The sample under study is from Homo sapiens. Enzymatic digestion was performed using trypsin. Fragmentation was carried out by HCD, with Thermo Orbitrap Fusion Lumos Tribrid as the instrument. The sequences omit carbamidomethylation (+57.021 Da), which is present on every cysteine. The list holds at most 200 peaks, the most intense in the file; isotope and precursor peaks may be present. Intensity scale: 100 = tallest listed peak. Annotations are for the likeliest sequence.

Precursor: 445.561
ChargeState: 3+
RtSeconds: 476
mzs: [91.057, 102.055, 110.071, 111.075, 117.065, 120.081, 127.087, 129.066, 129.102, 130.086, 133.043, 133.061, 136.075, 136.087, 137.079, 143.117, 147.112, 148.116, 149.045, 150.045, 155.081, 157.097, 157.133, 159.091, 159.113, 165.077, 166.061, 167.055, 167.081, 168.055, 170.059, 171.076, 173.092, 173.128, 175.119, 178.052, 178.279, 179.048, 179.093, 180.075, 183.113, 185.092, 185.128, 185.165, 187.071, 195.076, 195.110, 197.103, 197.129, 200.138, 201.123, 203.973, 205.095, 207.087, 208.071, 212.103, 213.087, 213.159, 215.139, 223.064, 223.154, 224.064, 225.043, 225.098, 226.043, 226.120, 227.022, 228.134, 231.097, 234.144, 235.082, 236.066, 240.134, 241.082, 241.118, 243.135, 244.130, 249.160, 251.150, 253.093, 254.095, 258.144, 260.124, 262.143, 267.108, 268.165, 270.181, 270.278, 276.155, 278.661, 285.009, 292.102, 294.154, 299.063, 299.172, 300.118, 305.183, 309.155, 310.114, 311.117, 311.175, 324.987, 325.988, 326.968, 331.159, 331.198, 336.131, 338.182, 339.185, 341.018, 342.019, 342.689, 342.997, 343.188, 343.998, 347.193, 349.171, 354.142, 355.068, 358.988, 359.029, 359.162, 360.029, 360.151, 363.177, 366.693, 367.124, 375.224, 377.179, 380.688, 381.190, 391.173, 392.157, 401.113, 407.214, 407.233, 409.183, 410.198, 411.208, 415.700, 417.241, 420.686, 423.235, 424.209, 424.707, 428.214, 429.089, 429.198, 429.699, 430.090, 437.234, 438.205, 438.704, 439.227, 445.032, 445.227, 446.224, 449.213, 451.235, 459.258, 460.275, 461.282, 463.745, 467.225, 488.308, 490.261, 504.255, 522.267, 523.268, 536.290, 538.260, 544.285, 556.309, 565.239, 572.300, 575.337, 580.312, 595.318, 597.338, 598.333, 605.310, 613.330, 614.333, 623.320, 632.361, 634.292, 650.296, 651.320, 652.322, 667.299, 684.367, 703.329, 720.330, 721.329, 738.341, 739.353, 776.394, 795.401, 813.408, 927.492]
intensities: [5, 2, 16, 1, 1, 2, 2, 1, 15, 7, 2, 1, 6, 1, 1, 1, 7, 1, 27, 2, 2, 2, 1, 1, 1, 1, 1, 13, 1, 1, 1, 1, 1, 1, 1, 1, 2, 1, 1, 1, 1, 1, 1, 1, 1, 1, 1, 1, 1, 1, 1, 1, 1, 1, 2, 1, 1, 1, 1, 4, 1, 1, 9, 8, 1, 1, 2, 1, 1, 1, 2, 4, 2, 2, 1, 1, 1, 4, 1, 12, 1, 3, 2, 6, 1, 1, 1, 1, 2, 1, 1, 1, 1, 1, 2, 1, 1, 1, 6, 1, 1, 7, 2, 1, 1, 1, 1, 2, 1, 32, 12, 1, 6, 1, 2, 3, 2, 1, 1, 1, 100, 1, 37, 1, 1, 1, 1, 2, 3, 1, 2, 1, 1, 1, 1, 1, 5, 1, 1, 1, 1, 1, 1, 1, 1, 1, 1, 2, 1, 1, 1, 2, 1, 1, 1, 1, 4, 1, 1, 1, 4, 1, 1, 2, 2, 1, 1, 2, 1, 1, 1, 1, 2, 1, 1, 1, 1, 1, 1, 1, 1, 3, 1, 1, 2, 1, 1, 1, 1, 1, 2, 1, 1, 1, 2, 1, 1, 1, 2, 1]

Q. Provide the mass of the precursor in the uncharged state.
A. Subtract 1.00728 from the m/z and multiply the result by 3: 1333.661 Da.

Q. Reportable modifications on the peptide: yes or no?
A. No, nothing to report.

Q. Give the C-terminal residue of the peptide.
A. Lysine, written K.

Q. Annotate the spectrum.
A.
147.112  y1
276.155  y2
347.193  y3
460.275  y4
597.338  y5
299.172  y5^2
684.367  y6
342.689  y6^2
813.408  y7
407.214  y7^2
463.745  y8^2
253.093  b2
310.114  b3
409.183  b4
205.095  b4^2
522.267  b5
738.341  b7
438.205  b8^2
129.102  y1-18
130.086  y1-17
258.144  y2-18
580.312  y5-17
795.401  y7-18
235.082  b2-18
292.102  b3-18
391.173  b4-18
504.255  b5-18
720.330  b7-18
429.198  b8-18^2
225.098  a2
381.190  a4
270.181  int GVL
294.154  int HGV
336.131  int ESH-18
338.182  int SHL
354.142  int ESH
467.225  int LESH
102.055  E immonium
110.071  H immonium
111.075  H immonium 13C
148.116  y1 13C
254.095  b2 13C
311.117  b3 13C
339.185  int SHL 13C
343.188  y6^2 13C
429.699  b8-18^2 13C
438.704  b8^2 13C
461.282  y4 13C
523.268  b5 13C
721.329  b7-18 13C

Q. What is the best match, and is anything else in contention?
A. DHGVLESHLAEK (confident)

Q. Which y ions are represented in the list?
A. y1, y2, y3, y4, y5, y6, y7 and y8.

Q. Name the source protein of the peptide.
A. Soluble calcium-activated nucleotidase 1 (CANT1, Q8WVQ1), residues 150 to 161.